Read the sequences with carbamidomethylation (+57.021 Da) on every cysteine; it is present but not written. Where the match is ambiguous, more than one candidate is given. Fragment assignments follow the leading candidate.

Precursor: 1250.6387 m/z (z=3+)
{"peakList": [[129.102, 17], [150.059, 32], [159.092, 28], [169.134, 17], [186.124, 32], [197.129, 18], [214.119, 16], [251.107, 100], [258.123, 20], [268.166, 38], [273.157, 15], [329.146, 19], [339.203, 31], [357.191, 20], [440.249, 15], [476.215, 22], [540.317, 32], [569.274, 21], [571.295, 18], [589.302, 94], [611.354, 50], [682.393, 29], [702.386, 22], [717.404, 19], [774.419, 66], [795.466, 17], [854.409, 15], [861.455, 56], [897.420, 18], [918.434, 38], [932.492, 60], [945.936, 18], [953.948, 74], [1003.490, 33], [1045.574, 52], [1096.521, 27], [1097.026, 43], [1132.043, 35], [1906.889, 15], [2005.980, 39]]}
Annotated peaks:
150.059: y1 +M
251.107: y2 +T
717.404: y7
774.419: y8 +G
861.455: y9 +S
932.492: y10 +A
1045.574: y11 +I
214.119: b2 +NV
329.146: b3 +D
476.215: b4 +F
589.302: b5 +L
702.386: b6 +I
918.434: b15++
1906.889: b16 +A
953.948: b16++
2005.980: b17 +V
1003.490: b17++
1096.521: b18++ +W
1132.043: b19++ +A
571.295: b5-H2O
186.124: a2
169.134: int(PV-CO)
197.129: int(PV)
258.123: int(WA)
268.166: int(PVA)
273.157: int(SGK)
339.203: int(PVAA)
357.191: int(AVW)
440.249: int(PVAAT)
159.092: imm W
1097.026: b18++ M+1
Likeliest peptide: NVDFLIAEYFEHVEEAVWAVETLIASGKPVAATM
Conf.: very strong
Mods: none | Calculated mass: 3748.8699 Da | Mass error: +6.5 ppm | Matched intensity: 84% | Stretches of unproven order: N1-V2, A7-E15, V20-L23, K28-A32

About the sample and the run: This sample is of Homo sapiens origin. Fragmentation type: HCD.